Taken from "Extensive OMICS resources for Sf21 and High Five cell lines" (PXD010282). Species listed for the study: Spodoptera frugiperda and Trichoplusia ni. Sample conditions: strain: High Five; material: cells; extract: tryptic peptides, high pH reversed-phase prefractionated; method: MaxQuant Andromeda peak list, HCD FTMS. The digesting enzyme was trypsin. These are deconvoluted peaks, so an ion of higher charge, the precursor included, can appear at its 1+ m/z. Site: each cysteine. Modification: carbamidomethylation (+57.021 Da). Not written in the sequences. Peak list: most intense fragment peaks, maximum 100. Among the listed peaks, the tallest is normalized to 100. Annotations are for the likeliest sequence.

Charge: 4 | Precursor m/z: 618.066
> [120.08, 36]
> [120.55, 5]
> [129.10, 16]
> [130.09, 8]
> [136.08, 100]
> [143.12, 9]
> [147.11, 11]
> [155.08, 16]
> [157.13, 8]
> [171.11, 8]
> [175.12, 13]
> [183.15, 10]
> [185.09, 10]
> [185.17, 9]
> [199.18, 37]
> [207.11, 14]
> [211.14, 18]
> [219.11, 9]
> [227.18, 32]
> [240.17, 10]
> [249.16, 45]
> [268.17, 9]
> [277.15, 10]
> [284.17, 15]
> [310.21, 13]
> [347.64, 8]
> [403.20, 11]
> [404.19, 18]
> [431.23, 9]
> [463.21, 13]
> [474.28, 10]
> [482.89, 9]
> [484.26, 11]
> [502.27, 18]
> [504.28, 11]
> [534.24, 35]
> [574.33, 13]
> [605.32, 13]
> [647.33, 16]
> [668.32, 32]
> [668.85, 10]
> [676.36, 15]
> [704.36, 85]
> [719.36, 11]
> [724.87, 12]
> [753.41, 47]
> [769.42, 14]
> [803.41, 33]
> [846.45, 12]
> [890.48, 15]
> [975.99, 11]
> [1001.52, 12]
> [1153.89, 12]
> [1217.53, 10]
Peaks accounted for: y1 147.11; y2 284.17; y7 753.41; y8 890.48; y9 2+ 502.27; y12 2+ 668.32; y13 2+ 724.87; b2 219.11; y1-H2O 129.10; y1-NH3 130.09; b4-H2O 403.20; b8-H2O 769.42; int. PGI 268.17; int. PGIY 431.23; Imm-F 120.08; Imm-Y 136.08
Best match: FATTVPGIYAIGDCIHGPMLAHK
Posterior probability: 0.90
Mods: only the fixed ones
Molecular formula: C112H173N29O30S2
Source protein: Dihydrolipoyl dehydrogenase (LOC113502406, A0A7E5WGD2)
Neutral mass: 2468.235 Da